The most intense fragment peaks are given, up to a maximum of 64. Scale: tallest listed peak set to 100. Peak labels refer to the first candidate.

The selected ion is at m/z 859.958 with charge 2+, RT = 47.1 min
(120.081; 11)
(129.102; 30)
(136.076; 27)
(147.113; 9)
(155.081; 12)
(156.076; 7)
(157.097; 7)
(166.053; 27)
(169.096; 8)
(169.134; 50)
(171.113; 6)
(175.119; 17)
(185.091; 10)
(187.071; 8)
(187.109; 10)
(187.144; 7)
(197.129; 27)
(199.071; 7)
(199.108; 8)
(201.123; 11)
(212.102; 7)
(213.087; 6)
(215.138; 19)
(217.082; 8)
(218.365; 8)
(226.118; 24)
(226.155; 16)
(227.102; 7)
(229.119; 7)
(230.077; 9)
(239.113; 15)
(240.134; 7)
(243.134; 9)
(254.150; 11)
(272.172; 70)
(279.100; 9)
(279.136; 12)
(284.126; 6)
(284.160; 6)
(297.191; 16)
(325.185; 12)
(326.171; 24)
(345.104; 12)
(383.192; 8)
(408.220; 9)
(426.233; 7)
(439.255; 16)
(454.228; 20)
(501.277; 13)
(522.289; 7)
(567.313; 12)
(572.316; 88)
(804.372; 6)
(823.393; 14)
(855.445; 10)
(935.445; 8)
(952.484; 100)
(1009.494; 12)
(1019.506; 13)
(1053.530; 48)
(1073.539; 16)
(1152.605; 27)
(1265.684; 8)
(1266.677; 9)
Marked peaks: y1 175.119; y5 501.277; y6 572.316; y10 952.484; y11 1053.530; y12 1152.605; y13 1265.684; b3 226.118; b4 325.185; b5 454.228; b6 567.313; y10-NH3 935.445; a4 297.191; a5 426.233; internal APA 240.134; internal GPV 254.150; internal PAD 284.126; internal PVE 326.171; internal GPVE 383.192; internal PVEL 439.255; y13 isotope 1266.677
Proposed sequence: AGPVELVTPPADAPAGTR
Posterior probability: 0.99
Formula: C75H123N21O25
Explained intensity: 45%
Backbone bonds with an ion: 9 of 17
Specificity: one end was not made by the enzyme
Residues whose order the peaks leave open: A1-P3, P9-D12, P14-T17

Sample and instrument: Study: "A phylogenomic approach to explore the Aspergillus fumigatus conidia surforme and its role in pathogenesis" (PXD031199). Protease: trypsin. Measurements were performed with Q Exactive HF as the instrument.